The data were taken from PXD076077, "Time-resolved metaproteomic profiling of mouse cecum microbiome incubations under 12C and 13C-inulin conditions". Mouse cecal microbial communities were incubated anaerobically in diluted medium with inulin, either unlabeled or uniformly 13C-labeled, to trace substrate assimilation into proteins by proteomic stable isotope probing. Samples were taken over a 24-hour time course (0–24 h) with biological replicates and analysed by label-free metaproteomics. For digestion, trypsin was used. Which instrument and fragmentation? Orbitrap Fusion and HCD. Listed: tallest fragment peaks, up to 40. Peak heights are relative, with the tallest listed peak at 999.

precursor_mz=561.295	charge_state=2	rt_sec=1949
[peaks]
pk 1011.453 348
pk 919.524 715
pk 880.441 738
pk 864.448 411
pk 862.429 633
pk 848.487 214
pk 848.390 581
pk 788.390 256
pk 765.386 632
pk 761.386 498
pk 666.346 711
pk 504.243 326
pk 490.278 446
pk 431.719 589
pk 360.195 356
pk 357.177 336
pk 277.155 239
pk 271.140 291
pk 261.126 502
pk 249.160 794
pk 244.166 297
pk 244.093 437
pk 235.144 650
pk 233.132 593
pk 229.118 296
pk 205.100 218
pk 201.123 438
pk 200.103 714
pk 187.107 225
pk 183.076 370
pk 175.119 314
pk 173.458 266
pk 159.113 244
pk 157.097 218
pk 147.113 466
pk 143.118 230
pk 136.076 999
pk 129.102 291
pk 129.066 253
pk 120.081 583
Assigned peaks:
- 147.113: y1 +K
- 666.346: y5
- 880.441: y7 +DV
- 129.066: b2 +AG
- 357.177: b4 +LD
- 129.102: y1-H2O
- 862.429: y7-H2O
- 431.719: y7-H2O++
- 136.076: immonium Y
Top hit: AGLDVYEQVK - 0.99
Mods: none
Chemical formula: C50H80N12O17
Theoretical neutral mass: 1120.5764 Da
Matched intensity: 28%
Cleavages seen: 5 of 9
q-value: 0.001
Observed mass: 1120.575 Da
Peptide ends: one end was not made by the enzyme